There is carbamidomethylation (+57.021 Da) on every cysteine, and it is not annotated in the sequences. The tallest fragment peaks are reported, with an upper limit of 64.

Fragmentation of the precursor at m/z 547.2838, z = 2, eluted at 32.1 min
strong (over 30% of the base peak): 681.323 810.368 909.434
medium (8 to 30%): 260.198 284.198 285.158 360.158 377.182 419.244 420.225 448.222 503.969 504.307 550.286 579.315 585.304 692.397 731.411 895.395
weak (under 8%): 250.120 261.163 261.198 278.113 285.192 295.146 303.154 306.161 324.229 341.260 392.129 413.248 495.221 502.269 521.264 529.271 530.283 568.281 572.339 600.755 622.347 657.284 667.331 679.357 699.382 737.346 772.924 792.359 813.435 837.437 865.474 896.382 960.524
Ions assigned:
284.198  b3
306.161  y2
360.158  internal VEM
392.129  internal EMM
419.244  y3
550.286  y4
681.323  y5
792.359  y6-H2O
810.368  y6
909.434  y7
Proposed sequence: ALVEMMLMR
Chance of being right: 0.99
Other candidates: -
Modifications: none
Formula: C46H84N12O12S3
Calculated monoisotopic mass: 1092.5494 Da
Share of listed intensity explained: 52%
Source protein: DnaK family protein (MXAN_6605, Q1CY00)
Protein positions: 133-141
Protein's organism: Myxococcus xanthus

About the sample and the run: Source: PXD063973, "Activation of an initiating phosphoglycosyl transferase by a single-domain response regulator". This sample is of Myxococcus xanthus DK 1622 origin. Sample details: strain: DK1622 background; material: cells. Proteins were subjected to digestion with trypsin. Instrument = Orbitrap Exploris 480; fragmentation = HCD.